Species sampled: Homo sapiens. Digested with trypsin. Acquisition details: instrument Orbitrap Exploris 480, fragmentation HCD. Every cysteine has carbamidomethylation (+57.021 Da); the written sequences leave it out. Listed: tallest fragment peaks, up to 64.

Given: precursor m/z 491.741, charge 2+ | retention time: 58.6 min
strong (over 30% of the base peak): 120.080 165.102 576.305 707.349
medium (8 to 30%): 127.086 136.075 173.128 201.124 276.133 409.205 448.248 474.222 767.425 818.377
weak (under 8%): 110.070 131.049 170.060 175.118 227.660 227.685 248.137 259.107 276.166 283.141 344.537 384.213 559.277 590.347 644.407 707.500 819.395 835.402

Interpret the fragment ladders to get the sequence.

The precursor has m/z 491.741 and charge 2+, which gives a neutral mass of 981.467 Da.

y series | from C-terminus | start H2O + H+ (19.018):
y1 175.118: +156.100 = R
y2 276.166: +101.048 = T
y4 448.248: +172.082 = a gap, perhaps A + T
y5 576.305: +128.057 = Q
y6 707.349: +131.044 = M
y7 835.402: +128.053 = Q
Delta (MH+ - last y): 147.07 = F

So far the sequence reads FQMQ[gap 172.082]TR, with masses in place of the unread parts.

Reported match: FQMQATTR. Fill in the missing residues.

The gap of 172.082 is AT, calculated 172.085.
Peptide mass: 981.470 Da (calculated).

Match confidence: very strong
Fragment annotation:
imm(F)	120.08
y1	175.12
a2	248.14
b2-NH3	259.11
b2	276.13
y2	276.17
y7-H2O++	409.21
y4	448.25
y5-NH3	559.28
y5	576.31
y6	707.35
y7-NH3	818.38
y7	835.40